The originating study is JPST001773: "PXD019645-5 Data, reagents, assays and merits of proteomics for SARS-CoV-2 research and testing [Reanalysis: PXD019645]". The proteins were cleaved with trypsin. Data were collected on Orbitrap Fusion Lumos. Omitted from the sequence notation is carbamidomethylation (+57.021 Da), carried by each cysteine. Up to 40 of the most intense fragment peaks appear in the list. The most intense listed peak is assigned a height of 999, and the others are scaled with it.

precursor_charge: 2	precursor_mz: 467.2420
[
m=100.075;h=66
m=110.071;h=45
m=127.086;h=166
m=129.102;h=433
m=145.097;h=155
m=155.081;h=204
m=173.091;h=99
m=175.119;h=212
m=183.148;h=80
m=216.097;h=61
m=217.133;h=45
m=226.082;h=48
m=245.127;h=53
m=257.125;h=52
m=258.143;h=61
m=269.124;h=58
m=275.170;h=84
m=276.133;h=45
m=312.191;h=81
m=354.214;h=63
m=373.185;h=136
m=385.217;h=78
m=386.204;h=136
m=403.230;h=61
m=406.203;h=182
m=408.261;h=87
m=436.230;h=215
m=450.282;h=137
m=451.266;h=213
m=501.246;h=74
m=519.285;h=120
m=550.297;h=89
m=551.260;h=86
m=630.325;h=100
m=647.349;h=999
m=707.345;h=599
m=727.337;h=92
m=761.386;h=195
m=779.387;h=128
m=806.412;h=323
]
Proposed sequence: ATNPFQQK
Match confidence: confident, 99%
Chemical formula: C41H64N12O13; Precursor error: -2.3 ppm; Share of listed intensity explained: 48%; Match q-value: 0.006; Observed mass: 932.469 Da; Order taken from the database: A1-T2, Q7-K8
Peak labels: 275.170: y2 | 403.230: y3 | 550.297: y4 | 647.349: y5 | 761.386: y6 | 173.091: b2 | 129.102: y1-H2O | 258.143: y2-NH3 | 385.217: y3-H2O | 386.204: y3-NH3 | 630.325: y5-NH3 | 155.081: b2-H2O | 269.124: b3-H2O | 145.097: a2 | 373.185: PFQ internal | 501.246: PFQQ internal